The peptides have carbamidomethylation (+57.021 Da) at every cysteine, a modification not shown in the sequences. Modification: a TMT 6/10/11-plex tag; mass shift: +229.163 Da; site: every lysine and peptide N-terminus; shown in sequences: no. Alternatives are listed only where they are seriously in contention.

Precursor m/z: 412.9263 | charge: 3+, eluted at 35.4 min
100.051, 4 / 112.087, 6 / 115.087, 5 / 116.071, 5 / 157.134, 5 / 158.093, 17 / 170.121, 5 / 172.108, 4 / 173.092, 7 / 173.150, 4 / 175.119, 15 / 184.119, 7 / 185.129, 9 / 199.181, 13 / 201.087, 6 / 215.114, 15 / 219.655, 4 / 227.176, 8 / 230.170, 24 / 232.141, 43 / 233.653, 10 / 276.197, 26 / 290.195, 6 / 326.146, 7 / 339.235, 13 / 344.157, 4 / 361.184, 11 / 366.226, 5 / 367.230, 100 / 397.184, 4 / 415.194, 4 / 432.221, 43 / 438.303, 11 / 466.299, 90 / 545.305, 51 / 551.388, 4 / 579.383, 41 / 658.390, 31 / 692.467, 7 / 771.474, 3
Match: HVIILAEGR [high]
Elemental formula: C53[13C]4H98N15[15N]O14
Calculated mass: 1235.7553 Da
Share of listed intensity explained: 89%
Cleavages seen: 8 of 8
Protein match: adenosylhomocysteinase (AHCY, A0A669D1Q0)
Peak annotations: 112.087 is imm(R-NH3); 157.134 is int LA-CO; 158.093 is y1-NH3; 173.092 is int AE-CO; 175.119 is y1; 184.119 is b1(2+); 185.129 is int LA; 199.181 is int II-CO; 201.087 is int AE; 215.114 is y2-NH3; 227.176 is int II; 230.170 is intact tag; 232.141 is y2; 233.653 is b2(2+); 290.195 is b3(2+); 339.235 is a1; 344.157 is y3-NH3; 361.184 is y3; 367.230 is b1; 415.194 is y4-NH3; 432.221 is y4; 438.303 is a2; 466.299 is b2; 545.305 is y5; 551.388 is a3; 579.383 is b3; 658.390 is y6; 692.467 is b4; 771.474 is y7

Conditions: The sample was prepared from Oreochromis niloticus niloticus. Enzyme used for proteolysis: trypsin. The instrument was Q Exactive, and the fragmentation method was HCD.